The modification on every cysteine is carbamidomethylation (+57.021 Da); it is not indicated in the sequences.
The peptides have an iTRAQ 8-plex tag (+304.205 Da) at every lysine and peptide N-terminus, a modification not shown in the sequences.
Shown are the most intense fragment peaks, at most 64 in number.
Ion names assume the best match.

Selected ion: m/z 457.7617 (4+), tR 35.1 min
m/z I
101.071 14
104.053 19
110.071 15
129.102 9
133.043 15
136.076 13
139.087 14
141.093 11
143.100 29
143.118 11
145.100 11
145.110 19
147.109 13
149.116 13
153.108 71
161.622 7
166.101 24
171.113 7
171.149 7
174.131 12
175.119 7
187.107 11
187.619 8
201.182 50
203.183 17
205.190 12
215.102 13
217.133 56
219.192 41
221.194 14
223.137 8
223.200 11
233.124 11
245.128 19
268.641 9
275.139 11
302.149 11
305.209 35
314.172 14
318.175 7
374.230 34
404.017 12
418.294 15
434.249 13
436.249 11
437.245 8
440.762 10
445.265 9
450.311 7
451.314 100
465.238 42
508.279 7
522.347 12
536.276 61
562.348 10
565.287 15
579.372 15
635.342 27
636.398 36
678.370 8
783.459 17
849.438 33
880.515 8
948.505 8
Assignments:
  133.043 C(cam) immonium
  302.149 internal PFG
  305.209 intact tag
  437.245 a(1)
  440.762 y(6)^2+
  451.314 y(1)
  465.238 b(1)
  508.279 a(2)
  522.347 y(2)
  536.276 b(2)
  562.348 y(3)-NH3
  579.372 y(3)
  635.342 b(3)
  636.398 y(4)
  783.459 y(5)
  849.438 b(5)
  880.515 y(6)
  948.505 b(6)
Best candidate: CAVVDVPFGGAK - 0.99
Molecular formula: C68[13C]14H134N20[15N]2O22S; Mass error: +0.2 ppm; Matched intensity: 37%; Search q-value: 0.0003; Neutral mass: 1827.018 Da; Residues the ladder does not order: V4-D5

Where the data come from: The enzyme used for digestion was trypsin. MS/MS acquired on Q Exactive.